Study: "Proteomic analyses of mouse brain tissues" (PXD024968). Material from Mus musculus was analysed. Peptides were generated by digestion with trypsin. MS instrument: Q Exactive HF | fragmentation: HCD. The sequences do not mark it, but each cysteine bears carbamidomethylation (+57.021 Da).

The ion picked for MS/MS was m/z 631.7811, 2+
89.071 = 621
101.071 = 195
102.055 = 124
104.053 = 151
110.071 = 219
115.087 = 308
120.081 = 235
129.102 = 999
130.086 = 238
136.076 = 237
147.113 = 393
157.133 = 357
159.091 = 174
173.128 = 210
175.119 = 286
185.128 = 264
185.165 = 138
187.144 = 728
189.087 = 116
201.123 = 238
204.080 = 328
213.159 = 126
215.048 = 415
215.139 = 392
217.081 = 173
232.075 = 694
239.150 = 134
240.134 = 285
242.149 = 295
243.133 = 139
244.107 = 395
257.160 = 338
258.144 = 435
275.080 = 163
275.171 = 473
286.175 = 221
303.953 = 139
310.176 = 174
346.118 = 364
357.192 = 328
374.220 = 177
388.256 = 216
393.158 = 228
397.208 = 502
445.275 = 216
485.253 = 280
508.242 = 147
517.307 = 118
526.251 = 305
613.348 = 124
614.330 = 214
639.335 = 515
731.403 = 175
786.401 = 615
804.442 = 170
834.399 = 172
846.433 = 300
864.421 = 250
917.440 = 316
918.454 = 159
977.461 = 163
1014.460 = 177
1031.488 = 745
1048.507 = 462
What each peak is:
| m/z | ion |
|---|---|
| 102.06 | E immonium |
| 104.05 | M immonium |
| 120.08 | F immonium |
| 129.10 | y1-H2O+ |
| 130.09 | y1-NH3+ |
| 136.08 | Y immonium |
| 147.11 | y1+ |
| 204.08 | a2+ |
| 232.08 | b2+ |
| 310.18 | y2+ |
| 346.12 | b3+ |
| 393.16 | NMF internal |
| 397.21 | y3+ |
| 508.24 | y4-H2O+ |
| 526.25 | y4+ |
| 639.34 | y5+ |
| 786.40 | y6+ |
| 917.44 | y7+ |
| 1014.46 | y8-NH3+ |
| 1031.49 | y8+ |
Best candidate: ACNMFLESYK
Conf.: 99%
Other candidates: none
Formula: C55H83N13O17S2
Calculated monoisotopic mass: 1261.5471 Da
Precursor error: +0.4 ppm
Matched intensity: 39%
Protein: Ryanodine receptor 1 (Ryr1, E9PZQ0)
Position in protein: 3650-3659
Protein's organism: Mus musculus
Residues whose order the peaks leave open: A1-C2